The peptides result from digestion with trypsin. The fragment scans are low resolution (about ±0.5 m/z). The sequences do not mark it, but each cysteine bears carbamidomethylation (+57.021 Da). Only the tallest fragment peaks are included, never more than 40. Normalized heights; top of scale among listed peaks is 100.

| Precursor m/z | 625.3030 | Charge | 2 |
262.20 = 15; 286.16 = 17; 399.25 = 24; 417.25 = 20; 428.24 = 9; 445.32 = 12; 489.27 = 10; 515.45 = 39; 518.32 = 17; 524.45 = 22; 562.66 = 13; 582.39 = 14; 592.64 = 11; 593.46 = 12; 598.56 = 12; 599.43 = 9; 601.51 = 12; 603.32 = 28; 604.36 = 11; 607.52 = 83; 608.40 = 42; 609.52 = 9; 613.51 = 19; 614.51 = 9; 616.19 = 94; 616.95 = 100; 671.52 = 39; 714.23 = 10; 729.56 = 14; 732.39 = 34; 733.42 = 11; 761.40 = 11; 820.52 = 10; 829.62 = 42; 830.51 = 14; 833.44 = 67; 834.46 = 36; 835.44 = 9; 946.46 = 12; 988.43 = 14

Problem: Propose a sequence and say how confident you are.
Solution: DSTLTENNISR
Probability correct: 0.99

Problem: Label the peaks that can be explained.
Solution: 262.20 [y2 +SR] | 489.27 [y4 +NI] | 603.32 [y5 +N] | 732.39 [y6 +E] | 833.44 [y7 +T] | 946.46 [y8 +L] | 524.45 [y9²⁺ +T] | 417.25 [b4] | 518.32 [b5 +T] | 761.40 [b7 +EN] | 988.43 [b9 +NI] | 286.16 [b3-H2O] | 399.25 [b4-H2O] | 616.19 [prec-H2O²⁺] | 604.36 [y5+i] | 733.42 [y6+i] | 834.46 [y7+i]